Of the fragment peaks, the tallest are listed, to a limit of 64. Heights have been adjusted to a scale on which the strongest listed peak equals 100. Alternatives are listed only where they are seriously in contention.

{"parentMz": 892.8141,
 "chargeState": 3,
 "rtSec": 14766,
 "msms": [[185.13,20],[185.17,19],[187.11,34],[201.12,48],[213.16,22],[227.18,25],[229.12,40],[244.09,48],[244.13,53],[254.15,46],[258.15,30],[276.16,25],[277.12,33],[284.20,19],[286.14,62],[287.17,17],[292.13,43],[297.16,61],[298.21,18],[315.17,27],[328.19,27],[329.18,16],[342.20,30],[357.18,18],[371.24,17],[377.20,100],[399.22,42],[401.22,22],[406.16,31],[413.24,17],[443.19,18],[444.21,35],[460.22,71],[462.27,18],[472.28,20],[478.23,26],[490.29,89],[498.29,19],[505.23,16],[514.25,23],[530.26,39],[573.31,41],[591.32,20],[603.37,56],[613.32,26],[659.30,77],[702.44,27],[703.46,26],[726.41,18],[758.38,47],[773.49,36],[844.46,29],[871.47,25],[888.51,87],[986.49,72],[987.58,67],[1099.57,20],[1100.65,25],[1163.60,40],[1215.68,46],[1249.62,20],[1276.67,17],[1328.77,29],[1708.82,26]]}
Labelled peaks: y2 at 276.16; y3 at 377.20; y4 at 490.29; y5 at 603.37; y6 at 702.44; y8 at 888.51; y9 at 987.58; y11 at 1215.68; y12 at 1328.77; b2 at 187.11; b3 at 244.13; b4 at 315.17; b5 at 478.23; b6 at 591.32; b9 at 844.46; b12 at 1249.62; y2-H2O at 258.15; y4-H2O at 472.28; b4-H2O at 297.16; b5-H2O at 460.22; b6-H2O at 573.31; a4 at 287.17; VL-CO internal at 185.17; VL internal at 213.16; IL internal at 227.18; EV internal at 229.12; PGV internal at 254.15; FE internal at 277.12; AVI internal at 284.20; VDA internal at 286.14; GAY internal at 292.13; VLD internal at 328.19; EVL internal at 342.20; LVDA internal at 399.22; PGVF internal at 401.22; FEE internal at 406.16; VFEE internal at 505.23; PGVFE internal at 530.26; PGVFEE internal at 659.30
Sequence: SVGAYLPGVFEEVLDLVDAVILTEK - high, 99%
Modified residues: none | Formula: C124H198N26O39 | Calculated mass: 2675.4310 Da | Matched intensity: 69% | Order taken from the database: S1-V2, P7-V9, F10-E12, D15-L16, D18-A19, E24-K25
Looks chimeric with: SLQDIIAILGMDELSEEDKLTVSR, charge 3, m/z 892.46; its peaks: b2 at 201.12; b3 at 329.18; b4 at 444.21; y4 at 462.27; y10 at 1163.60; y11 at 1276.67; y15 at 1708.82

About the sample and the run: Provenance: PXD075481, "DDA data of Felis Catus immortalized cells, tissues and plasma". The sample was taken from Felis catus. Sample conditions: material: brain tissue; health: healthy. The sample was digested using trypsin. The fragmentation method was HCD, and the measurements were made on Q Exactive HF.